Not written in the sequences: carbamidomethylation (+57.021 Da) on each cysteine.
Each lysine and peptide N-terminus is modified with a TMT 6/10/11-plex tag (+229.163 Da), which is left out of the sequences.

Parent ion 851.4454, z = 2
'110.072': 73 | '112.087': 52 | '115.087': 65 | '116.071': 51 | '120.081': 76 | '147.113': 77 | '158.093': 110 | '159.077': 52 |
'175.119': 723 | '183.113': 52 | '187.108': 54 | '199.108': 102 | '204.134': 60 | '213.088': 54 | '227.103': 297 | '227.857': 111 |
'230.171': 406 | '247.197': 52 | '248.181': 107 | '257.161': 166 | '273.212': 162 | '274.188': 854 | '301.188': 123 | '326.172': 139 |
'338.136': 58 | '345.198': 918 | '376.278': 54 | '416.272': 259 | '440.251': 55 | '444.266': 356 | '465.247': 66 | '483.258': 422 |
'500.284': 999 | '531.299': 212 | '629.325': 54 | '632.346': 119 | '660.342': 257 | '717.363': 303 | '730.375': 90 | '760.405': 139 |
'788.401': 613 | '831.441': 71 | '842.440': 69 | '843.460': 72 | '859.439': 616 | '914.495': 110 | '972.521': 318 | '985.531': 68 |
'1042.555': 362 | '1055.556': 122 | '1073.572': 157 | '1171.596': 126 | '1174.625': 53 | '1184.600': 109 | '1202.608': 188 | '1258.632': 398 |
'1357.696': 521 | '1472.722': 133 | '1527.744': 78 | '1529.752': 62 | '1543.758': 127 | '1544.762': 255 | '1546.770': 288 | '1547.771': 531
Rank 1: DVSEGAALTEPEVR
Match probability: 99%
Mass error: -1.3 ppm; Intensity explained: 80%; Protein's organism: Drosophila melanogaster; Precursor neutral mass: 1700.876 Da; Order taken from the database: P11-E12
Annotated peaks: 112.087 is imm. R-NH3 | 158.093 is y1-NH3 | 175.119 is y1 | 187.108 is internal VS | 199.108 is internal EP-CO | 227.103 is internal EP | 230.171 is tag ion | 257.161 is y2-NH3 | 274.188 is y2 | 326.172 is internal PEV | 345.198 is b1 | 416.272 is a2 | 444.266 is b2 | 483.258 is y4-NH3 | 500.284 is y4 | 531.299 is b3 | 629.325 is y5 | 632.346 is a4 | 660.342 is b4 | 717.363 is b5 | 730.375 is y6 | 760.405 is a6 | 788.401 is b6 | 831.441 is a7 | 842.440 is p-H2O++ | 843.460 is y7 | 859.439 is b7 | 914.495 is y8 | 972.521 is b8 | 985.531 is y9 | 1042.555 is y10 | 1055.556 is b9-H2O | 1073.572 is b9 | 1171.596 is y11 | 1174.625 is a10 | 1184.600 is b10-H2O | 1202.608 is b10 | 1258.632 is y12 | 1357.696 is y13

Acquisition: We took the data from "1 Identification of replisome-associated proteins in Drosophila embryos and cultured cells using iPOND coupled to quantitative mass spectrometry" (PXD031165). The sample was prepared from Drosophila melanogaster. Digestion enzyme: trypsin. Frag. method: HCD.